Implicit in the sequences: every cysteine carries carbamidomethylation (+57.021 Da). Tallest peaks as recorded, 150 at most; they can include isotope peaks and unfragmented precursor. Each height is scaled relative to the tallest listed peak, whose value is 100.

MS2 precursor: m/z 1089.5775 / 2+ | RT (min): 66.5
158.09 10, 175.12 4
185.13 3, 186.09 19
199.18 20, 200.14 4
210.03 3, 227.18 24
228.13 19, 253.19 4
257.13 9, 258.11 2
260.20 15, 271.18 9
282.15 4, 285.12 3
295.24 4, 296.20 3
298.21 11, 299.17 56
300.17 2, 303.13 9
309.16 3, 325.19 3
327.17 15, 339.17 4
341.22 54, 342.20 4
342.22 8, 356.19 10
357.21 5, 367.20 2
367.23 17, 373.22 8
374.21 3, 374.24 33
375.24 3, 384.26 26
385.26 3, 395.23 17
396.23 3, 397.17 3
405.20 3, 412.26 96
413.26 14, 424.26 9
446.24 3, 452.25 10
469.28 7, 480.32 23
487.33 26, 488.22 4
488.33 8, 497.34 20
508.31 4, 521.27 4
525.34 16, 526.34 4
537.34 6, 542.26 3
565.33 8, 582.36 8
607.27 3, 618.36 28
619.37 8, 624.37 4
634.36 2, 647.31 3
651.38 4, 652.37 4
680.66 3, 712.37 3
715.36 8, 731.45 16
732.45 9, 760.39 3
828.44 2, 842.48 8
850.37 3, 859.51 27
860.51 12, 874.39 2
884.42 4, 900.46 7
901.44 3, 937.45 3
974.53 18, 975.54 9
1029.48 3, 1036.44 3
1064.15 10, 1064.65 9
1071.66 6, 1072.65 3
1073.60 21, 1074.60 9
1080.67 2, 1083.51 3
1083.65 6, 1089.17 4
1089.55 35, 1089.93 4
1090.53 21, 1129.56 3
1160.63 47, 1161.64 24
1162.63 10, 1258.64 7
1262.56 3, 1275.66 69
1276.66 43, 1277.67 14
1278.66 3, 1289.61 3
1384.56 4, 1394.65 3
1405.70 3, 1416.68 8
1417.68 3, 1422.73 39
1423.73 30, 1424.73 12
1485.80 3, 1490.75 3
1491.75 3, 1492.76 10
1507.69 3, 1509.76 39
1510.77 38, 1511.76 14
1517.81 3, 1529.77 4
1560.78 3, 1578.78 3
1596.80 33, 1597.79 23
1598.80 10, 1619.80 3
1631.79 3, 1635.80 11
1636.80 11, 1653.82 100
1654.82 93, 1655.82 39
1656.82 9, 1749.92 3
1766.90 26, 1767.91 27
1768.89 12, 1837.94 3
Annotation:
ion	m/z
y2+ +IK	260.20
y3+ +N	374.24
y4+ +L	487.33
y5+ +M	618.36
y6+ +L	731.45
y7+ +Q	859.51
y8+ +D	974.53
y9+ +V	1073.60
y10+ +S	1160.63
y11+ +N[+0.9840]	1275.66
y12+ +F	1422.73
y13+ +S	1509.76
y14+ +S	1596.80
y15+ +G	1653.82
y16+ +L	1766.90
y17+ +A	1837.94
b2+ +LL	227.18
b3+ +N	341.22
b4+ +A	412.26
b5+ +L	525.34
b6+ +G	582.36
b15+	1560.78
y3-NH3+	357.21
y7-NH3+	842.48
y11-NH3+	1258.64
y12-NH3+	1405.70
y14-H2O+	1578.78
y15-H2O+	1635.80
b4-NH3+	395.23
b5-NH3+	508.31
b6-NH3+	565.33
b7-H2O+	651.38
b7-NH3+	652.37
a2+	199.18
a4+	384.26
a5+	497.34
int. NA-CO	158.09
int. AL	185.13
int. NA	186.09
int. LN-CO	200.14
int. LN	228.13
int. LNA	299.17
int. NALG	356.19
int. DQLM	488.22
int. LNA isotope	300.17
b3+ isotope	342.22
y3+ isotope	375.24
a4+ isotope	385.26
b4-NH3+ isotope	396.23
b4+ isotope	413.26
y4+ isotope	488.33
b5+ isotope	526.34
y5+ isotope	619.37
y6+ isotope	732.45
y7+ isotope	860.51
y8+ isotope	975.54
y9+ isotope	1074.60
y10+ isotope	1161.64
y10+ 2nd isotope	1162.63
y11+ isotope	1276.66
y11+ 2nd isotope	1277.67
y11+ 3rd isotope	1278.66
y12+ isotope	1423.73
y12+ 2nd isotope	1424.73
y13+ isotope	1510.77
y13+ 2nd isotope	1511.76
y14+ isotope	1597.79
y14+ 2nd isotope	1598.80
y15-H2O+ isotope	1636.80
y15+ isotope	1654.82
y15+ 2nd isotope	1655.82
y15+ 3rd isotope	1656.82
y16+ isotope	1767.91
Match: LLNALGSSFN[+0.9840]SVDQLMLNIK, confident, 99%
Modifications: deamidation on N10
Calculated mass: 2177.1402 Da
Precursor error: +0.1 ppm
Matched intensity: 78%
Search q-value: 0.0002
Protein's organism: Synechocystis sp.
Measured neutral mass: 2177.140 Da
Order taken from the database: I19-K20

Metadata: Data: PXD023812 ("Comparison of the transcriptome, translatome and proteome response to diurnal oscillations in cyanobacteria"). Organism of origin: Synechocystis sp. PCC 6803 substr. GT-I. Recorded for this sample: strain: PCC 6803 substrain GT-I; material: cells; medium: BG-11; setting: turbidostat photobioreactor, artificial day-night light regime, 7% CO2. The proteins underwent trypsin digestion. Mass spectrometer Q Exactive HF, fragmentation HCD.